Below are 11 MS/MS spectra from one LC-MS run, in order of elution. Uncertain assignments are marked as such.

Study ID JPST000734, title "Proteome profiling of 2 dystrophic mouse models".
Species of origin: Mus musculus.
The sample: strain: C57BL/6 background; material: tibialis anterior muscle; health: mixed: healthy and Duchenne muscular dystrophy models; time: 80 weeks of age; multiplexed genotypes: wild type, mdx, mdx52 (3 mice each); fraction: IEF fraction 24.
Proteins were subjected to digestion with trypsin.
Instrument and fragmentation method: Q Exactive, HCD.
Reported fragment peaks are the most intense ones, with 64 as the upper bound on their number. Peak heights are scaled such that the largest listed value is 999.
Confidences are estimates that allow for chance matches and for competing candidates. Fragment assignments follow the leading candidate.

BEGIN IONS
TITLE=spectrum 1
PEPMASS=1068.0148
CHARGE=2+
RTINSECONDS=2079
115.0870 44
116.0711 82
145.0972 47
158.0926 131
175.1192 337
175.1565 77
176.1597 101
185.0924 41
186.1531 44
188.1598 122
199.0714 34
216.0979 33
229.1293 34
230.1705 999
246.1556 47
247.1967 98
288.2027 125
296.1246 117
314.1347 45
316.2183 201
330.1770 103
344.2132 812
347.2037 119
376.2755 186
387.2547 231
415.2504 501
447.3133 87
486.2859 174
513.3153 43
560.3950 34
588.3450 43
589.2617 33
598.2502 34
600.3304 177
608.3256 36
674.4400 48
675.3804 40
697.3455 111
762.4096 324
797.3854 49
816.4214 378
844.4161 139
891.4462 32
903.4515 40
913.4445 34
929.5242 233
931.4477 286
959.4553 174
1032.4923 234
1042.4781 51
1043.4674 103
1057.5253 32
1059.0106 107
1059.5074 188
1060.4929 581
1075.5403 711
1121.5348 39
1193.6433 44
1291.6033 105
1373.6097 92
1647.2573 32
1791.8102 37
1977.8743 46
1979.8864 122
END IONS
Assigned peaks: {"y1": 175.12, "y2": 246.16, "y3": 347.20, "y6": 588.35, "y7": 675.38, "y8": 762.41, "y9": 891.45, "y11": 1075.54, "y13": 1291.60, "y18": 1791.81, "b1": 344.21, "b2": 415.25, "b3": 486.29, "b5": 697.35, "b6": 844.42, "b7": 931.45, "b8": 1060.49, "b11": 1373.61, "y1-17": 158.09, "y2-17": 229.13, "y3-17": 330.18, "y5-18": 513.32, "y11-18": 1057.53, "b7-18": 913.44, "b8-18": 1042.48, "b8-17": 1043.47, "a1": 316.22, "a2": 387.25, "a6": 816.42, "a7": 903.45, "a8": 1032.49, "precursor-18^2": 1059.01, "precursor-17^2": 1059.51, "PS internal": 185.09, "SGA internal": 216.10, "SEP-18 internal": 296.12, "SEP internal": 314.13, "whole tag": 230.17}
Putative peptide: (tmt)-NAAD(-h2o)NFSEPSESSGAITAR, probability 0.85
PTMs: a TMT 6/10/11-plex tag on the N-terminus and dehydration on D4; Residues whose order the peaks leave open: D4-N5, P9-S10, G14-I16

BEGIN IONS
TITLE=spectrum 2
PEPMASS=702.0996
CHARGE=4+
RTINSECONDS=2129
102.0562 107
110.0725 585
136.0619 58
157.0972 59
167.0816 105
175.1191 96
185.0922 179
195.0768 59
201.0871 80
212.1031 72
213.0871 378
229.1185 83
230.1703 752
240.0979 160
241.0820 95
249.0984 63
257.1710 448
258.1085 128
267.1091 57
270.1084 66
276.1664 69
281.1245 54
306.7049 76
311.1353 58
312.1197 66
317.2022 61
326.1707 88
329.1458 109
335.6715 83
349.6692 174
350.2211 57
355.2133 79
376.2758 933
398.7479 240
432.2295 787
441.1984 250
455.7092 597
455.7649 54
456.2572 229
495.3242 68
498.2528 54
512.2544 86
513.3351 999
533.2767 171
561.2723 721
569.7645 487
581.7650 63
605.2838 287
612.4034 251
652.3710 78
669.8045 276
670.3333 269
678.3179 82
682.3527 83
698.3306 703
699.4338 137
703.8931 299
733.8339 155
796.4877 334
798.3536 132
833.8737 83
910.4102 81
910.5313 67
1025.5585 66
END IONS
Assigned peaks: {"y1": 376.28, "y2": 513.34, "y2^2": 257.17, "y3": 612.40, "y3^2": 306.70, "y4": 699.43, "y4^2": 350.22, "y5": 796.49, "y5^2": 398.75, "y6": 910.53, "y6^2": 455.76, "y7": 1025.56, "b1": 317.20, "b2": 432.23, "b3": 561.27, "b4": 698.33, "b4^2": 349.67, "b6": 910.41, "b6^2": 455.71, "b7^2": 512.25, "b8^2": 569.76, "b9^2": 605.28, "b10^2": 669.80, "b11^2": 733.83, "b12^2": 798.35, "b13^2": 833.87, "y2-18": 495.32, "a3": 533.28, "a4": 670.33, "PS-28 internal": 157.10, "PS-18 internal": 167.08, "PS internal": 185.09, "AE internal": 201.09, "NP internal": 212.10, "PD internal": 213.09, "DL internal": 229.12, "EQ-18 internal": 240.10, "EH-18 internal": 249.10, "EQ internal": 258.11, "EH internal": 267.11, "AEQ-18 internal": 311.14, "PDL internal": 326.17, "AEQ internal": 329.15, "PDLD internal": 441.20, "E immonium": 102.06, "H immonium": 110.07, "whole tag": 230.17}
Putative peptide: (tmt)-SDEHPDLDAEQEALDNPSVHK(tmt) picked at isotope +1, probability 0.99
PTMs: a TMT 6/10/11-plex tag on the N-terminus and a TMT 6/10/11-plex tag on K21; Residues whose order the peaks leave open: P5-D6

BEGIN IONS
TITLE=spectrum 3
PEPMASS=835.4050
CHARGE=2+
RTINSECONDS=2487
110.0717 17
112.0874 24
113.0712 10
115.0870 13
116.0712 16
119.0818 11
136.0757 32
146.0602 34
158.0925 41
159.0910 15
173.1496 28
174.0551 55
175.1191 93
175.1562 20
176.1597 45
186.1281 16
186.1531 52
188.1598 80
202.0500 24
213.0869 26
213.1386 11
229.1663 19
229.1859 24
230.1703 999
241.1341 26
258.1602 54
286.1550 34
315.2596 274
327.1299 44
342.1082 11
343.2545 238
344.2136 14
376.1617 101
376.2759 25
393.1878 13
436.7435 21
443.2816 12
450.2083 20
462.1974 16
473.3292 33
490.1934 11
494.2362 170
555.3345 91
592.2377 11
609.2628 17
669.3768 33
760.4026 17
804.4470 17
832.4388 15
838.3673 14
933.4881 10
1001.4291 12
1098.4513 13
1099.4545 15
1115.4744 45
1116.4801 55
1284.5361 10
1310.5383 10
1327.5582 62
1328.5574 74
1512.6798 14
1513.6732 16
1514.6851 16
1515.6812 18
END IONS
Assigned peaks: {"y1": 175.12, "y2": 393.19, "y3": 494.24, "y4": 609.26, "y6": 838.37, "y7": 1001.43, "y8": 1115.47, "y10": 1327.56, "b1": 343.25, "b3": 555.33, "b4": 669.38, "b5": 832.44, "b6": 933.49, "y1-17": 158.09, "y2-17": 376.16, "y4-17": 592.24, "y8-17": 1098.45, "y10-17": 1310.54, "a1": 315.26, "a5": 804.45, "PDN internal": 327.13, "PDNY internal": 490.19, "R-17 immonium": 112.09, "Y immonium": 136.08, "W immonium": 159.09, "whole tag": 230.17, "y8-17 13C": 1099.45, "y8 13C": 1116.48, "y10 13C": 1328.56}
Putative peptide: (tmt)-LPDNYTQDTW(diox)R, probability 0.90
PTMs: a TMT 6/10/11-plex tag on the N-terminus and dioxidation on W10; Residues whose order the peaks leave open: P2-D3

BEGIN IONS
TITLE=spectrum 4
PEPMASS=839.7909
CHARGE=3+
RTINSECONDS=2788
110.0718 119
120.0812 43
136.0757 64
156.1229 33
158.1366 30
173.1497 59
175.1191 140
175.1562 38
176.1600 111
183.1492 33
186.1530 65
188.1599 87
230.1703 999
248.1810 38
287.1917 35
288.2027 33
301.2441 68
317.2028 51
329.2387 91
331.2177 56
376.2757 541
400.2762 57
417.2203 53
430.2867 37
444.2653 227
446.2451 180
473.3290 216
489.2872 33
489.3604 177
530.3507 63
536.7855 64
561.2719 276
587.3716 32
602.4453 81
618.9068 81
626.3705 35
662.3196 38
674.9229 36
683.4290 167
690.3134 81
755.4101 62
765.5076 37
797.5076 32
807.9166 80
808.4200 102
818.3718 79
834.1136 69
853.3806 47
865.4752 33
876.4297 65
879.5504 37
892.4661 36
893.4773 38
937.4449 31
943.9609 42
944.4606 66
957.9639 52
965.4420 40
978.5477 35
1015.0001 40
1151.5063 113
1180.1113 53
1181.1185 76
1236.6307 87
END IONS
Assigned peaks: {"y1": 376.28, "y2": 489.36, "y3": 602.45, "y4": 765.51, "y5": 879.55, "y6^2": 618.91, "y7^2": 683.43, "y12^2": 978.55, "b1": 331.22, "b2": 446.25, "b3": 561.27, "b4": 690.31, "b5": 818.37, "b6": 965.44, "b8": 1151.51, "b11^2": 876.43, "b12^2": 957.96, "a4": 662.32, "a6": 937.44, "F immonium": 120.08, "Y immonium": 136.08, "whole tag": 230.17}
Putative peptide: (tmt)-TDDEQFADEK(tmt)NYLIK(tmt) picked at isotope +1, probability 0.99
PTMs: a TMT 6/10/11-plex tag on the N-terminus, a TMT 6/10/11-plex tag on K10 and a TMT 6/10/11-plex tag on K15; Residues whose order the peaks leave open: A7-D8

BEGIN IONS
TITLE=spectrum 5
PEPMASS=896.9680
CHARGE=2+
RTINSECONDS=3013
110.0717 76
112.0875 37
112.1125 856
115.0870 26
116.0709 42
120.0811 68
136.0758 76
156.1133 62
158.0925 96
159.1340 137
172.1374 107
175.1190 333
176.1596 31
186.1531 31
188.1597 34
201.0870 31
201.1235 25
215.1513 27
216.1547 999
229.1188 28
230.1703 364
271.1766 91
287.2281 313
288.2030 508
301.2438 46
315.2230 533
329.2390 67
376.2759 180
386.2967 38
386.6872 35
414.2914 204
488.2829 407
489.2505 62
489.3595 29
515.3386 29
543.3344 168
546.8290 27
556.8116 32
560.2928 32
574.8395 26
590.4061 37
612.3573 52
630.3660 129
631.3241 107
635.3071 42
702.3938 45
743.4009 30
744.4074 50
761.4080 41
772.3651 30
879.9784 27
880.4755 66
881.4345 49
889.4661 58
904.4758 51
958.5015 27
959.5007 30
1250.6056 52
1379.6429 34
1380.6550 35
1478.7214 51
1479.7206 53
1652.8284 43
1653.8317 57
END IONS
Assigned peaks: {"y1": 175.12, "y2": 288.20, "y4": 488.28, "y8": 904.48, "y11": 1250.61, "b1": 329.24, "b3": 543.33, "b4": 630.37, "b5": 761.41, "b6": 889.47, "y1-17": 158.09, "y2-17": 271.18, "b4-18": 612.36, "b5-18": 743.40, "a1": 301.24, "a3": 515.34, "R-17 immonium": 112.09, "whole tag": 230.17}
Putative peptide: (tmt)-VVDSMQSTLDAEIR, probability 0.75

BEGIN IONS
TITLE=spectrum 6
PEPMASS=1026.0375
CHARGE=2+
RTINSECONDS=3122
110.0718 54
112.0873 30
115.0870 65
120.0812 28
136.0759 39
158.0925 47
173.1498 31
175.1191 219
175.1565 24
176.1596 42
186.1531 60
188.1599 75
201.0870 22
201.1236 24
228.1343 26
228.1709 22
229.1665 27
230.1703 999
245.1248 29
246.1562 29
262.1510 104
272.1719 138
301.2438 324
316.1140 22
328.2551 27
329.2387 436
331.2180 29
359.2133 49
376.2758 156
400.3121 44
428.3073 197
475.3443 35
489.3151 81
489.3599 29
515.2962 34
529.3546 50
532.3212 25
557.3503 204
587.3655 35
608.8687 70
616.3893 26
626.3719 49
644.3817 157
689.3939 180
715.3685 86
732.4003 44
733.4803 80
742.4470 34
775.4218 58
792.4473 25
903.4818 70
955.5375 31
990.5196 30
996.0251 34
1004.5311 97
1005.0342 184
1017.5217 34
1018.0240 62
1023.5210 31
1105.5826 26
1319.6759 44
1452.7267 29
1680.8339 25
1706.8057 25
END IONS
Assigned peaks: {"y1": 175.12, "y2": 262.15, "b1": 329.24, "b2": 428.31, "b3": 557.35, "b4": 644.38, "b5": 775.42, "b6": 903.48, "b7": 990.52, "b10": 1319.68, "y1-17": 158.09, "y2-17": 245.12, "b4-18": 626.37, "a1": 301.24, "a2": 400.31, "a3": 529.35, "a4": 616.39, "DAE internal": 316.11, "R-17 immonium": 112.09, "whole tag": 230.17}
Putative peptide: (tmt)-VVESMQSTLDAEIRSR picked at isotope +1, probability 0.90
PTMs: a TMT 6/10/11-plex tag on the N-terminus; Residues whose order the peaks leave open: T8-D10, A11-R14

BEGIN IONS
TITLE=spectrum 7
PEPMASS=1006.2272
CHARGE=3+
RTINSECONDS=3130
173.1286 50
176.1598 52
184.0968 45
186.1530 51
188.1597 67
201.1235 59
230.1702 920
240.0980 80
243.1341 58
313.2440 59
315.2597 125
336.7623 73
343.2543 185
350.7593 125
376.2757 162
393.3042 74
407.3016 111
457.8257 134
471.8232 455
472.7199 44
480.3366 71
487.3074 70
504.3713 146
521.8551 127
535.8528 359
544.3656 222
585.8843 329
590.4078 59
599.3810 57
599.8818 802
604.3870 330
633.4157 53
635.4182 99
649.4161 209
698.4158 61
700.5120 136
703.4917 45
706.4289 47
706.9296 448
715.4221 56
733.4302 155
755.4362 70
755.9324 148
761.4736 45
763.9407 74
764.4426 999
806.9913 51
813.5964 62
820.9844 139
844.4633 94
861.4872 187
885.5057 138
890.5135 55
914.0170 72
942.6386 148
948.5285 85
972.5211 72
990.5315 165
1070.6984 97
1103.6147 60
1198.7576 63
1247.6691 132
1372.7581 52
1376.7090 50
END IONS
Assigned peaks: {"y1": 376.28, "y2": 604.39, "y3": 733.43, "y4": 861.49, "y5": 990.53, "y6": 1103.61, "y8": 1247.67, "y9": 1376.71, "b1": 343.25, "b2": 700.51, "b2^2": 350.76, "b3": 813.60, "b3^2": 407.30, "b4": 942.64, "b4^2": 471.82, "b5": 1070.70, "b5^2": 535.85, "b6": 1198.76, "b6^2": 599.88, "b7^2": 649.42, "b8^2": 706.93, "b9^2": 764.44, "b10^2": 820.98, "b11^2": 885.51, "b12^2": 914.02, "y3-18": 715.42, "y4-17": 844.46, "y5-18": 972.52, "b8-17^2": 698.42, "b9-18^2": 755.44, "b9-17^2": 755.93, "b13-18^2": 948.53, "a1": 315.26, "SL-28 internal": 173.13, "SL internal": 201.12, "LE internal": 243.13, "whole tag": 230.17}
Putative peptide: (tmt)-IK(tmt)LEQQVDDLEGSLEQEK(succ)K(tmt), probability 0.90
PTMs: a TMT 6/10/11-plex tag on the N-terminus, a TMT 6/10/11-plex tag on K2, succinylation on K18 and a TMT 6/10/11-plex tag on K19; Residues whose order the peaks leave open: none

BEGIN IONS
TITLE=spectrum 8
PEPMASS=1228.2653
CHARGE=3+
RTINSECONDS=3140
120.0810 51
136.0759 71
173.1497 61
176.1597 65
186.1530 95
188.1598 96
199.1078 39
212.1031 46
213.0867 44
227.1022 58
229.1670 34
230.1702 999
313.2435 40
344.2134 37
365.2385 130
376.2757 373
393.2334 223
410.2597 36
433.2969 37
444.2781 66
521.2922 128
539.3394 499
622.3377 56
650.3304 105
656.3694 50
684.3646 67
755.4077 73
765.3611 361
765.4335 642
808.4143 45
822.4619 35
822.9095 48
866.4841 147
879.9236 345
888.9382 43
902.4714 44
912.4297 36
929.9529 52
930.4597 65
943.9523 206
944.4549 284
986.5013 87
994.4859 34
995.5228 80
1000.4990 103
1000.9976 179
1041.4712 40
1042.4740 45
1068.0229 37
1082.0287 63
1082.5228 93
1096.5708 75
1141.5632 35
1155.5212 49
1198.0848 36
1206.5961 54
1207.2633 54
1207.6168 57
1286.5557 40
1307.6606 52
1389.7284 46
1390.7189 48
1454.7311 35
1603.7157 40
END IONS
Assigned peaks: {"y1": 376.28, "y2": 539.34, "y4": 765.43, "y5": 866.48, "y6": 995.52, "y7": 1096.57, "b1": 393.23, "b2": 521.29, "b3": 650.33, "b4": 765.36, "b5": 912.43, "b6": 1041.47, "b7": 1155.52, "b8": 1286.56, "b10^2": 879.92, "b11^2": 943.95, "b12^2": 1000.50, "b13^2": 1082.03, "y9-64": 1307.66, "y10-64": 1454.73, "y12-18^2": 888.94, "a1": 365.24, "a3": 622.34, "TP internal": 199.11, "PE internal": 227.10, "F immonium": 120.08, "Y immonium": 136.08, "whole tag": 230.17, "b11^2 13C": 944.45, "b12^2 13C": 1001.00, "b6 13C": 1042.47, "b13^2 13C": 1082.52}
Putative peptide: (tmt)-YQEDFENMK(tmt)DQIYFM(ox)QTETPEYK(tmt) picked at isotope +2, probability 0.98
PTMs: a TMT 6/10/11-plex tag on the N-terminus, a TMT 6/10/11-plex tag on K9, oxidation on M15 and a TMT 6/10/11-plex tag on K23; Residues whose order the peaks leave open: K9-D10, F14-Q16, P20-E21

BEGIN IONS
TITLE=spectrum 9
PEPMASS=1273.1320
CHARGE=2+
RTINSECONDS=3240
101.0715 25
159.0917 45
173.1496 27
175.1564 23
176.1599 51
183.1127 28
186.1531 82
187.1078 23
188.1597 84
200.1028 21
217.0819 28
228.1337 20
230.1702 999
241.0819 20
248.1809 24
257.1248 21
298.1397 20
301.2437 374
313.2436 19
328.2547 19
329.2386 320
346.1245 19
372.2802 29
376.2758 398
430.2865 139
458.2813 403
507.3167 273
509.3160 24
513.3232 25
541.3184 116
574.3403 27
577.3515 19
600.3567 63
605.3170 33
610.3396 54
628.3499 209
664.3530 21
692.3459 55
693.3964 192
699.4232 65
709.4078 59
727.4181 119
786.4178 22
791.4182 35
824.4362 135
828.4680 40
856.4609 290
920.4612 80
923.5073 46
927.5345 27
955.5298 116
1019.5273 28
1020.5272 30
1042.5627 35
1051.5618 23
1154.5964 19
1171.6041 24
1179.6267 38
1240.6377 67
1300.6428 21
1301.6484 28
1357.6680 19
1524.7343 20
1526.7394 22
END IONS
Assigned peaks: {"y1": 376.28, "y2": 507.32, "y3": 693.40, "y4": 824.44, "y5": 923.51, "y6": 1051.56, "y8": 1179.63, "y11": 1524.73, "b1": 329.24, "b2": 458.28, "b3": 605.32, "b4": 692.35, "b5": 791.42, "b6": 920.46, "b7": 1019.53, "b3-64": 541.32, "b4-64": 628.35, "b5-64": 727.42, "b6-64": 856.46, "b7-64": 955.53, "b8-64": 1042.56, "b9-64": 1171.60, "b10-64": 1300.64, "b11-64": 1357.67, "a1": 301.24, "a2": 430.29, "a4": 664.35, "SV internal": 187.11, "AQ internal": 200.10, "SE internal": 217.08, "QV internal": 228.13, "GAQ internal": 257.12, "SEE internal": 346.12, "Q immonium": 101.07, "W immonium": 159.09, "whole tag": 230.17, "b7 13C": 1020.53, "b10-64 13C": 1301.65}
Putative peptide: (tmt)-VEM(ox)SVEVSEEGAQVMWMK(tmt) picked at isotope +2, probability 0.99
PTMs: a TMT 6/10/11-plex tag on the N-terminus, oxidation on M3 and a TMT 6/10/11-plex tag on K18; Residues whose order the peaks leave open: S8-E10, G11-A12

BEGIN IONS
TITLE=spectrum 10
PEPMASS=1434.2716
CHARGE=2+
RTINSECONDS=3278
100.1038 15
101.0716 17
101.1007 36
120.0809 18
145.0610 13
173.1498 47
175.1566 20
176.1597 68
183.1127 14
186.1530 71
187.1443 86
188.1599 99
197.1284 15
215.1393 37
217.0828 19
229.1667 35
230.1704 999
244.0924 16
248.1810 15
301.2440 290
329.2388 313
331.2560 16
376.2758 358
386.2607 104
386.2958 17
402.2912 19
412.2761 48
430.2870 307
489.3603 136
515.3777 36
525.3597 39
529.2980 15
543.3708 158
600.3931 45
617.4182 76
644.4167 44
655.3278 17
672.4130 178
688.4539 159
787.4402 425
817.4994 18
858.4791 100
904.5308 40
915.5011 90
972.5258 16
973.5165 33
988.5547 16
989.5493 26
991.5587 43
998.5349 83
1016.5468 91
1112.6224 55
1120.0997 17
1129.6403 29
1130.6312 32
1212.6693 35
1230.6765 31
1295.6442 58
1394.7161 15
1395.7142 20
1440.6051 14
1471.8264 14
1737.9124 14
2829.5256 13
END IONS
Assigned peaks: {"y1": 376.28, "y2": 489.36, "y3": 617.42, "y4": 688.45, "y5": 817.50, "y6": 904.53, "y7": 991.56, "y10": 1295.64, "y11": 1394.72, "b1": 329.24, "b2": 430.29, "b3": 543.37, "b4": 672.41, "b5": 787.44, "b6": 858.48, "b7": 915.50, "b8": 1016.55, "b9": 1129.64, "b10": 1230.68, "b12": 1471.83, "y3-17": 600.39, "b2-18": 412.28, "b3-18": 525.36, "b8-18": 998.53, "b10-18": 1212.67, "a1": 301.24, "a2": 402.29, "a3": 515.38, "a4": 644.42, "a8": 988.55, "GS internal": 145.06, "TL-28 internal": 187.14, "TL-18 internal": 197.13, "TL internal": 215.14, "SE internal": 217.08, "DAG internal": 244.09, "Q immonium": 101.07, "whole tag": 230.17, "a8 13C": 989.55, "y11 13C": 1395.71}
Putative peptide: (tmt)-VTLEDAGTITLQVGSC(cam)SSEAQLK(tmt) picked at isotope +2, probability 0.99
PTMs: a TMT 6/10/11-plex tag on the N-terminus, carbamidomethylation on C16 and a TMT 6/10/11-plex tag on K23; Residues whose order the peaks leave open: L11-Q12, G14-C16

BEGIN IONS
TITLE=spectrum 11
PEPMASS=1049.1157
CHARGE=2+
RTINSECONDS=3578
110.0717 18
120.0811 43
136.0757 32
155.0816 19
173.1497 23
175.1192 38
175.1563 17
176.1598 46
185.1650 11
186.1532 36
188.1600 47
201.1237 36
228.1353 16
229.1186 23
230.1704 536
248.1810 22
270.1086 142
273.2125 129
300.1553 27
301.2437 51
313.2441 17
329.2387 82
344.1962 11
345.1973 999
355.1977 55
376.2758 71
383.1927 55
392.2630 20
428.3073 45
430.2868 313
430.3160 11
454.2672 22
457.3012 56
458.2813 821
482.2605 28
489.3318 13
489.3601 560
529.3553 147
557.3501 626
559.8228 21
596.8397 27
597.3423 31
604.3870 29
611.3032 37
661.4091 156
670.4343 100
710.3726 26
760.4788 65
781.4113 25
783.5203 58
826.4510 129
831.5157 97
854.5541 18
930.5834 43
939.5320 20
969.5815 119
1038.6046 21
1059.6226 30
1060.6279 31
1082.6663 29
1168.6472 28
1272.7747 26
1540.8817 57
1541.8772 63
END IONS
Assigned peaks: {"y7": 930.58, "y8": 1059.62, "y13": 1540.88, "b1": 345.20, "b2": 458.28, "b3": 557.35, "b6": 826.45, "b7": 939.53, "b8": 1038.60, "a2": 430.29, "a3": 529.36, "PG internal": 155.08, "DI-28 internal": 201.12, "AVG internal": 228.14, "DI internal": 229.12, "PGD internal": 270.11, "PGDI internal": 383.19, "PGDIV internal": 482.26, "PGDIVE internal": 611.30, "whole tag": 230.17, "y8 13C": 1060.63, "y13 13C": 1541.88}
Putative peptide: (tmt)-DIVPGDIVEIAVGDK(tmt)V, probability 0.70